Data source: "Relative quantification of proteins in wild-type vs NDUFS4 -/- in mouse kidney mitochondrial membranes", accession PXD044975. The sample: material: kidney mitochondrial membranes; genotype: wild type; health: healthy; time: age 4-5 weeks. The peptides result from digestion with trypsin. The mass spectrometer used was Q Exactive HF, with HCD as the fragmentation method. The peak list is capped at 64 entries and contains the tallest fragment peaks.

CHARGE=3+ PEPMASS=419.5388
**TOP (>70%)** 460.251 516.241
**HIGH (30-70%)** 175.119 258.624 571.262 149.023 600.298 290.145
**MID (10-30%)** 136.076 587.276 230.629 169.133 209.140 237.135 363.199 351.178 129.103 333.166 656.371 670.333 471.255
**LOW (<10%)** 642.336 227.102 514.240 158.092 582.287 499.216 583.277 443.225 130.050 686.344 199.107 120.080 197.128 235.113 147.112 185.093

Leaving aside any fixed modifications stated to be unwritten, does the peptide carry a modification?
No, none.

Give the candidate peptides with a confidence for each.
- HVNYGVAPEDR (confidence 0.99)

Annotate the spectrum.
516.241 is y(4), 175.119 is y(1), 258.624 is y(4)²⁺, 571.262 is b(5), 290.145 is y(2), 136.076 is imm(Y), 587.276 is y(5), 209.140 is a(2), 237.135 is b(2), 351.178 is b(3), 333.166 is b(3)-H2O, 670.333 is b(6), 642.336 is a(6), 227.102 is int. PE, 514.240 is b(4), 158.092 is y(1)-NH3, 499.216 is y(4)-NH3, 686.344 is y(6), 199.107 is int. PE-CO

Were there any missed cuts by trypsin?
Missed cleavages: none.

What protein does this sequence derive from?
Flavin-containing monooxygenase 1 (Fmo1, P50285), residues 266 to 276.

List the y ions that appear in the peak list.
y1, y2, y4, y5 and y6.

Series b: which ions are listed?
b2, b3, b4, b5 and b6.